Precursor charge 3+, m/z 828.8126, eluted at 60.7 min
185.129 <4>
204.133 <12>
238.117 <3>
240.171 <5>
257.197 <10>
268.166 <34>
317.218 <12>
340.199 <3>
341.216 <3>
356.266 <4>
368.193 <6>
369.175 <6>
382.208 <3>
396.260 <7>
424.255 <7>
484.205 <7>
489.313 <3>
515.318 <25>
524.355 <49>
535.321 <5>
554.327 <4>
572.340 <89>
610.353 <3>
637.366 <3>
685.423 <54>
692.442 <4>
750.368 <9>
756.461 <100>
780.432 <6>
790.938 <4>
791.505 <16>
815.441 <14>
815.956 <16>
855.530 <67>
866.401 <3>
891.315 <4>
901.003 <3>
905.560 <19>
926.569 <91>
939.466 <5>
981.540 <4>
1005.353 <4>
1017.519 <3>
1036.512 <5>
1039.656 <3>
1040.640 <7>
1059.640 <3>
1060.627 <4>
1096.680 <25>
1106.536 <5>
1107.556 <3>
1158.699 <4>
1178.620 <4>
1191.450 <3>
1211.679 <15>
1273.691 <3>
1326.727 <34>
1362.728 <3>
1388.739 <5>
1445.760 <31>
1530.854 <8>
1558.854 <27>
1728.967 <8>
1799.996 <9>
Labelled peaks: y2 +GK at 204.133, y3 +L at 317.218, y5 +PT at 515.318, y6 +G at 572.340, y7 +L at 685.423, y8 +A at 756.461, y9 +V at 855.530, y10 +A at 926.569, y11 +L at 1039.656, y12 +G at 1096.680, y14 +DD at 1326.727, b2 +KK at 257.197, b5 +PAV at 524.355, b7 +PA at 692.442, b8 +V at 791.505, b8^2+ at 396.260, b10 +GG at 905.560, b12 +PG at 1059.640, b13 +V at 1158.699, b14^2+ +D at 637.366, b15 +D at 1388.739, b16 +G at 1445.760, b17 +L at 1558.854, b18^2+ +A at 815.441, b19 +V at 1728.967, b20 +A at 1799.996, y6-H2O at 554.327, b2-NH3 at 240.171, a17 at 1530.854, internal LA at 185.129, internal PAV at 268.166, internal GLAV at 341.216, internal PGVD at 369.175, internal PAVGG at 382.208, internal PGVDD at 484.205, internal PAVPAV at 535.321
Ranking:
1) KKPAVPAVGGPGVDDGLAVALGPTLGK (prob. 0.99)
Calculated mass: 2483.4112 Da
Mass error: +1.9 ppm
Matched intensity: 85%
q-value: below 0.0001
Taxon: Sordaria macrospora
Observed mass: 2483.416 Da

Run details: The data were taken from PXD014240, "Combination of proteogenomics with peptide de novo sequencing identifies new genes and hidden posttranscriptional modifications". In terms of species, the sample is from Sordaria macrospora. Sample details: strain: R19027 (wild type); genotype: wild type; genome: PRJNA391581; material: mycelium; time: 7 days; medium: BMM liquid medium; method: trypsin digestion, pH 8. Proteins were proteolysed with trypsin.